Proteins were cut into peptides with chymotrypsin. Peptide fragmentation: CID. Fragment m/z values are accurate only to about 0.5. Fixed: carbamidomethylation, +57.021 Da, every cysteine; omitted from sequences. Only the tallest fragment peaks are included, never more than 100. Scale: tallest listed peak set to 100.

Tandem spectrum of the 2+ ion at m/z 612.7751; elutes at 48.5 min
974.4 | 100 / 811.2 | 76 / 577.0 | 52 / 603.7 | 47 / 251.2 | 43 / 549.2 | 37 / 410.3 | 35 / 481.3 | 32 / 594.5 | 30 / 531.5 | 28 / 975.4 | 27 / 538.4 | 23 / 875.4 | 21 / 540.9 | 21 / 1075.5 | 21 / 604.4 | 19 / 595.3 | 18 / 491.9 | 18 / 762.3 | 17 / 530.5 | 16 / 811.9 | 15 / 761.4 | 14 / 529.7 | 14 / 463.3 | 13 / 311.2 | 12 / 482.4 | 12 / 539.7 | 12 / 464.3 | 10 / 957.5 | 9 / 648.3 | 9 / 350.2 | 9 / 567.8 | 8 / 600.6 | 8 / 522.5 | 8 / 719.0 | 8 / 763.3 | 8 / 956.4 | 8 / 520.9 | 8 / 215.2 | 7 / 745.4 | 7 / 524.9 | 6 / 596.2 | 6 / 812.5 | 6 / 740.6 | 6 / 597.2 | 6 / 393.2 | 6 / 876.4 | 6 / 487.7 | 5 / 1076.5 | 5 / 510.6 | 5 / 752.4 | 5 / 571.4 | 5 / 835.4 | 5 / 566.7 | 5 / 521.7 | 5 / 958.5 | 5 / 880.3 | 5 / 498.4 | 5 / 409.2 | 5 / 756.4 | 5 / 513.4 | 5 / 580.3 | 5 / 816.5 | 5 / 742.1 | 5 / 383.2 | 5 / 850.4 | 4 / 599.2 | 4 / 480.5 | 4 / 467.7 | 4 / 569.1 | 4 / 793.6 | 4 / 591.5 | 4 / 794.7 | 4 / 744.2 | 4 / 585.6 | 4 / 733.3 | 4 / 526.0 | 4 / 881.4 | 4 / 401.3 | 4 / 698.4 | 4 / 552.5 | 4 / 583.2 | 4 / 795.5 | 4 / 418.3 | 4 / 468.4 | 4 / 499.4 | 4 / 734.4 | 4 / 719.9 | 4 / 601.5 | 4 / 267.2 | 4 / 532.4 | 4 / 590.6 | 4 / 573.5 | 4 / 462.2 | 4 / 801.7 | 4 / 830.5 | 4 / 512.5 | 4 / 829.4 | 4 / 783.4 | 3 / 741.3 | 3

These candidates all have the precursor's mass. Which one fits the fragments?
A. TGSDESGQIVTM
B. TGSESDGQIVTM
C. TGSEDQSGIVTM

The answer is B, TGSESDGQIVTM. b and y ions matched: 10 for A, 12 for B and 8 for C.

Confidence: 0.99
Ions assigned: y2 = 251.2 | y3 = 350.2 | y4 = 463.3 | y6 = 648.3 | y8 = 850.4 | b5 = 462.2 | b8 = 762.3 | b9 = 875.4 | b10 = 974.4 | b11 = 1075.5 | b8-H2O = 744.2 | b10-H2O = 956.4 | b10-NH3 = 957.5 | a6 = 549.2 | precursor-H2O^2 = 603.7 | b9 isotope = 876.4 | b10-NH3 isotope = 958.5 | b10 isotope = 975.4 | b11 isotope = 1076.5